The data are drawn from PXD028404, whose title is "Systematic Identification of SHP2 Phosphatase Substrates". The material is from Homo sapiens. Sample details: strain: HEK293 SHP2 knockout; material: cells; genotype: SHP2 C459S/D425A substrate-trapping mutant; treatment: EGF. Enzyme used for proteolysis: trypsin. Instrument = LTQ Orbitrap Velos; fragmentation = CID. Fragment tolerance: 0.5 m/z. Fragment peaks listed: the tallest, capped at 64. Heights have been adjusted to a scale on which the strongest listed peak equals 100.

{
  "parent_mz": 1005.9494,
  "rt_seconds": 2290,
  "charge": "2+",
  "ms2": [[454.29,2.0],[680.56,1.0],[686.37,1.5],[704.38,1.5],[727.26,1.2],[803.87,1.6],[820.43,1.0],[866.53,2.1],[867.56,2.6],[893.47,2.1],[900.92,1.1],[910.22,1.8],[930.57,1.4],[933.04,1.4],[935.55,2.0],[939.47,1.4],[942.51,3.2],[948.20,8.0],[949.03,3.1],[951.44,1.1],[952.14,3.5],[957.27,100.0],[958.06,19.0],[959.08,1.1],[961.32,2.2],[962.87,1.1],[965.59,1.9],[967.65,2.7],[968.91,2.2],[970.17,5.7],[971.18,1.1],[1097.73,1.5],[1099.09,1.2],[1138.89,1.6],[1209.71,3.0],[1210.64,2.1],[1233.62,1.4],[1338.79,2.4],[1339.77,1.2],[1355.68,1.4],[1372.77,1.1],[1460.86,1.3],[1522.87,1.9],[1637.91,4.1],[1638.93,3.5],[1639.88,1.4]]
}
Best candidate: ARLLPEGEETLES(+79.97)DDEK
Est. probability: 99%
Molecular formula: C80H132N21O37P | Error: +0.6 ppm | Share of listed intensity explained: 59% | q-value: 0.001 | Protein match: UPF0690 protein C1orf52 (C1orf52, Q8N6N3) | Location: 146-162 | Precursor neutral mass: 2009.884 Da
Annotation: 866.53 is b_8, 1209.71 is b_11, 1338.79 is b_12, 1233.62 is y_11-H3PO4, 1522.87 is b_14-H3PO4, 1637.91 is b_15-H3PO4, 967.65 is a_9, 957.27 is precursor-H3PO4++, 1210.64 is b_11 isotope, 1339.77 is b_12 isotope, 1638.93 is b_15-H3PO4 isotope